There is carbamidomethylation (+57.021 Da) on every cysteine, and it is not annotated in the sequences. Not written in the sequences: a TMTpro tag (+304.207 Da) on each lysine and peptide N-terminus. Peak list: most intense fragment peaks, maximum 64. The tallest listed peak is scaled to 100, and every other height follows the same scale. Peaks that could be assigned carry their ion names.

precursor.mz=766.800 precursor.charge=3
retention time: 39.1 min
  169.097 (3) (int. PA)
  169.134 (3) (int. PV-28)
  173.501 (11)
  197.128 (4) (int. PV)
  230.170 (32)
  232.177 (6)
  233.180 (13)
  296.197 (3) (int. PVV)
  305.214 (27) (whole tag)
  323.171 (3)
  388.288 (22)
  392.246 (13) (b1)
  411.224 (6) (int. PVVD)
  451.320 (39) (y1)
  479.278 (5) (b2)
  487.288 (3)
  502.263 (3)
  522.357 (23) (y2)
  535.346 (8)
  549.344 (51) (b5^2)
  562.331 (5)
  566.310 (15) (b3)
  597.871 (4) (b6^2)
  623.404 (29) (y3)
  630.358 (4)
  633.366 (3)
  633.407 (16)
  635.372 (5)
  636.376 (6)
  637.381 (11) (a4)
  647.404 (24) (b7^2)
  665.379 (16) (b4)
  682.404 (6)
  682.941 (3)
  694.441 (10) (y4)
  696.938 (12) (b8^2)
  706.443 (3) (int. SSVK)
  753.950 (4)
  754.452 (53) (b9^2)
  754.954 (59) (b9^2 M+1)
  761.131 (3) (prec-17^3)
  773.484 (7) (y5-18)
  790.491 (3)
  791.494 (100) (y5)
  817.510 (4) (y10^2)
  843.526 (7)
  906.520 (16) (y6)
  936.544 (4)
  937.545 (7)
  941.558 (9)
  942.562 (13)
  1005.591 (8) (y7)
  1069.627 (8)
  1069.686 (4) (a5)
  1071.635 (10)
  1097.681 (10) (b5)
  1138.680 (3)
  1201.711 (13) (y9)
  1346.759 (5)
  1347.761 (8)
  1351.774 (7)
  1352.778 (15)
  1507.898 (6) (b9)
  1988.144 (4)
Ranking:
1. SSSVKPVVDPATAK	0.99
Elemental formula: C84[13C]21H179N19[15N]6O30; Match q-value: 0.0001; Stretches of unproven order: none

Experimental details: The origin of the sample is Rattus norvegicus. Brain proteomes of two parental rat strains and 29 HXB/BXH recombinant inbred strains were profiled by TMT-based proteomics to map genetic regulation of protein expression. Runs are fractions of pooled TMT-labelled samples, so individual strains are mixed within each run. The proteins had been digested by trypsin. Data were collected with HCD fragmentation on Orbitrap Fusion.